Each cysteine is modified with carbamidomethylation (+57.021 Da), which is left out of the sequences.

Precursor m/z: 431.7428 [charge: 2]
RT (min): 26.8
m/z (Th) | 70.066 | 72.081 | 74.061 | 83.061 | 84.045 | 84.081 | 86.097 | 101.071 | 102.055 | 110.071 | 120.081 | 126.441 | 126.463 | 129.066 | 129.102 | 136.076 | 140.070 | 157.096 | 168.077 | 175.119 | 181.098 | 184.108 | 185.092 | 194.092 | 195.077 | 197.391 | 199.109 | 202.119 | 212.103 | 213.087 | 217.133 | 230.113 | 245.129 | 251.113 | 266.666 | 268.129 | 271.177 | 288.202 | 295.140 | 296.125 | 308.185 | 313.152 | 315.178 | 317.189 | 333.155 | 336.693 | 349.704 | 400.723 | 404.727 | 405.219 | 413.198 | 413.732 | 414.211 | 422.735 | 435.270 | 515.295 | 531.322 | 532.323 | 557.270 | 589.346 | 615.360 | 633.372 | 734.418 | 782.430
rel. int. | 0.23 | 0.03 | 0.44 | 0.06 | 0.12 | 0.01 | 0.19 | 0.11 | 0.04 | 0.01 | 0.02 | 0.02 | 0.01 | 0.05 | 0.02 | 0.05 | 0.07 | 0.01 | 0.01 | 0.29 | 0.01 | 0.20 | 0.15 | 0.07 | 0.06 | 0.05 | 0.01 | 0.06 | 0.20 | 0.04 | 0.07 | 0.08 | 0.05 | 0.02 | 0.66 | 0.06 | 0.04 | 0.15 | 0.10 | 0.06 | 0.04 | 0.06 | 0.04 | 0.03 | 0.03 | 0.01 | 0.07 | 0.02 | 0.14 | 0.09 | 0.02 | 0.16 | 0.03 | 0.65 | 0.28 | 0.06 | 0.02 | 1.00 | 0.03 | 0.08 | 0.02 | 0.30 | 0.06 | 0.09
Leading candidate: QTTPFLR
Assignment confidence: 99%
Modifications: none
Formula: C39H63N11O11
Precursor mass error: +0.2 ppm
Intensity explained: 73%
Bonds covered: 6 of 6
From protein: Proline--tRNA ligase (SMACR_01158, A0A8S8ZFQ8)
Protein positions: 191-197
Order not shown by the fragments: none
Interpreted peaks: 70.066 [P immonium] | 74.061 [T immonium] | 84.045 [Q-NH3 immonium] | 86.097 [L/I immonium] | 101.071 [a1] | 120.081 [F immonium] | 175.119 [y1] | 181.098 [TP-H2O internal] | 199.109 [TP internal] | 202.119 [a2] | 212.103 [b2-H2O] | 213.087 [b2-NH3] | 217.133 [PF-CO internal] | 230.113 [b2] | 245.129 [PF internal] | 266.666 [y4++] | 271.177 [y2-NH3] | 288.202 [y2] | 308.185 [y5-H2O++] | 313.152 [b3-H2O] | 317.189 [y5++] | 422.735 [parent-H2O++] | 435.270 [y3] | 515.295 [y4-NH3] | 532.323 [y4] | 557.270 [b5-H2O] | 615.360 [y5-H2O] | 633.372 [y5] | 734.418 [y6]

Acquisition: The sample originates from Sordaria macrospora. Recorded for this sample: strain: R19027 (wild type); genotype: wild type; genome: PRJNA391581; material: mycelium; time: 7 days; medium: BMM liquid medium; method: trypsin digestion, pH 8. Proteolysis was carried out with trypsin.